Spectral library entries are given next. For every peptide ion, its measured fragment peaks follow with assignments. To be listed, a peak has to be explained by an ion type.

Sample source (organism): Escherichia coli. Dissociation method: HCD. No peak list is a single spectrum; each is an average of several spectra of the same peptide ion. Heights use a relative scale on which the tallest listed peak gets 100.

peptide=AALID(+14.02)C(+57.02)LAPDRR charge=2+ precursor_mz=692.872
143.082 = 13 (b2)
175.120 = 100 (y1)
256.166 = 73 (b3)
313.209 = 16 (y2-H2O)
331.221 = 73 (y2)
369.251 = 12 (b4)
444.230 = 18 (y7(2+))
526.274 = 22 (y4-NH3)
597.314 = 18 (y5-NH3)
621.834 = 9 (y10(2+))
710.396 = 11 (y6-NH3)
870.434 = 20 (y7-NH3)
999.479 = 22 (y8-NH3)
1016.491 = 9 (y8)
1112.560 = 10 (y9-NH3)
Match probability: 0.99

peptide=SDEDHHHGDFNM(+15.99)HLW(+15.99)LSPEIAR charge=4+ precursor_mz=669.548
201.123 = 8 (internal-LS)
203.066 = 27 (b2)
227.102 = 12 (internal-PE)
246.156 = 10 (y2)
275.125 = 11 (internal-HH)
293.171 = 22 (y5(2+))
359.240 = 26 (y3)
399.149 = 12 (internal-NM(+15.99)H)
485.262 = 10 (y8-H2O(2+))
488.282 = 17 (y4)
515.683 = 9 (b9(2+))
525.860 = 8 (b13(3+))
584.193 = 11 (b5)
585.335 = 100 (y5)
646.240 = 31 (b11(2+))
672.367 = 84 (y6)
693.257 = 10 (a6)
719.756 = 23 (b12(2+))
721.252 = 16 (b6)
785.451 = 72 (y7)
788.285 = 15 (b13(2+))
969.515 = 36 (y8-H2O)
987.524 = 91 (y8)
1100.608 = 26 (y9)
Match probability: 0.98